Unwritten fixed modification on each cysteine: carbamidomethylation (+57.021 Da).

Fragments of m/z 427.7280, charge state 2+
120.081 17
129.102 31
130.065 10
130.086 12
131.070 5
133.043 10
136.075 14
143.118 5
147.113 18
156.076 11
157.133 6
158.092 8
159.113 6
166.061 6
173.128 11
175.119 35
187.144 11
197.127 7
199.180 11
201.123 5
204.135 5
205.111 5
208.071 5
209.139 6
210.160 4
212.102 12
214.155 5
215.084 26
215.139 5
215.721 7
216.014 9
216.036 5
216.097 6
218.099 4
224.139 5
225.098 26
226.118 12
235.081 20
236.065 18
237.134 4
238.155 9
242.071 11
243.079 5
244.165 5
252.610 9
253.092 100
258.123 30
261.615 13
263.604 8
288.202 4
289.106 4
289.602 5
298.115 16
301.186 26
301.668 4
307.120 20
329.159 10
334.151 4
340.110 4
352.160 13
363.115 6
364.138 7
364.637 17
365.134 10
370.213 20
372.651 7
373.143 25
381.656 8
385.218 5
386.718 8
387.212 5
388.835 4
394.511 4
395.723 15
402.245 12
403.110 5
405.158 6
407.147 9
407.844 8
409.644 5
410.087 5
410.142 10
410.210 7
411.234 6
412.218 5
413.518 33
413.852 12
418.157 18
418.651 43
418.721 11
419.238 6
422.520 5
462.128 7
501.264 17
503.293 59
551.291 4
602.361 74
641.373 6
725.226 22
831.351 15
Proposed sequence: DHVTNLR
Certainty: very high, 99%
Molecular formula: C35H59N13O12
Calculated monoisotopic mass: 853.4406 Da
Matched intensity: 31%
Bond coverage: 6 of 6
Neutral mass: 853.441 Da
Termini: one end was not made by the enzyme
Order not shown by the fragments: none
Fragment annotation:
b2 253.092
y5 602.361
y4 503.293
y1 175.119
a2 225.098
b2-H2O 235.081
y6^2+ 370.213
b3 352.160
y3 402.245
precursor-H2O^2+ 418.721
y1-NH3 158.092
y3-NH3 385.218
b3-H2O 334.151
b4-H2O^2+ 218.099
y2 288.202

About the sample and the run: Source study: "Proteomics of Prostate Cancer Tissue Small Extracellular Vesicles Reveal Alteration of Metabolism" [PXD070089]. Taxonomy: Mus musculus. Sample conditions: material: prostate tissue small extracellular vesicles; extract: ultracentrifugation with iodixanol density cushion. Enzyme: trypsin. Acquired on Q Exactive HF with HCD.